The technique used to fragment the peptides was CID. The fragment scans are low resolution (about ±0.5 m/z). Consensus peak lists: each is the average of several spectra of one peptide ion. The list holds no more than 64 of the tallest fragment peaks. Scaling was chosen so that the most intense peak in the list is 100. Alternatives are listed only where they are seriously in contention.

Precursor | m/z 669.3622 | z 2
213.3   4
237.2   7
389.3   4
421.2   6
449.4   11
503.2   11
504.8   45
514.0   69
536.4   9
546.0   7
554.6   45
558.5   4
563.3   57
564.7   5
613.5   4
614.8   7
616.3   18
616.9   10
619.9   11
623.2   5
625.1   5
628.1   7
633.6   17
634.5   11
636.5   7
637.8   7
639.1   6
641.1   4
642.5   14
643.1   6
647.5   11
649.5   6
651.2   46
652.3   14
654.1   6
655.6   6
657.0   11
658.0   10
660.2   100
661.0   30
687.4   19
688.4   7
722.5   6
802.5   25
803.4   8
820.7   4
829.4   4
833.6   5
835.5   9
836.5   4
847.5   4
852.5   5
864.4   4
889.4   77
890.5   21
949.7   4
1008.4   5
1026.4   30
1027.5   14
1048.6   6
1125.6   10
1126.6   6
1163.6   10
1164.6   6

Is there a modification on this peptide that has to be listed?
Negative.

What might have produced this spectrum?
VIVHSDALNVDR - 0.99

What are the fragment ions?
* 660.2 = p-H2O++
* 889.4 = y8+
* 514.0 = y9++
* 563.3 = y10++
* 651.2 = b6+
* 504.8 = y9-H2O++
* 1026.4 = y9+
* 802.5 = y7+
* 890.5 = y8+ 13C
* 687.4 = y6+
* 616.3 = y5+
* 652.3 = b6+ 13C
* 1027.5 = y9+ 13C
* 619.9 = y11++
* 503.2 = y4+
* 449.4 = b4+
* 1163.6 = b11+
* 1125.6 = y10+
* 536.4 = b5+
* 835.5 = b8+
* 803.4 = y7+ 13C
* 688.4 = y6+ 13C
* 1126.6 = y10+ 13C
* 722.5 = b7+
* 421.2 = a4+
* 1048.6 = b10+
* 1164.6 = b11+ 13C
* 1008.4 = y9-H2O+
* 389.3 = y3+
* 836.5 = b8+ 13C

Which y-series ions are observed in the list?
y3, y4, y5, y6, y7, y8, y9, y10 and y11.

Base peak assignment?
m/z 660.2 is due to p-H2O++, that is, the whole peptide after loss of water.

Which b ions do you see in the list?
b4, b5, b6, b7, b8, b10 and b11.

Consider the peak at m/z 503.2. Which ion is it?
It is y4+ at m/z 503.2: the last 4 residues (NVDR), charge 1+.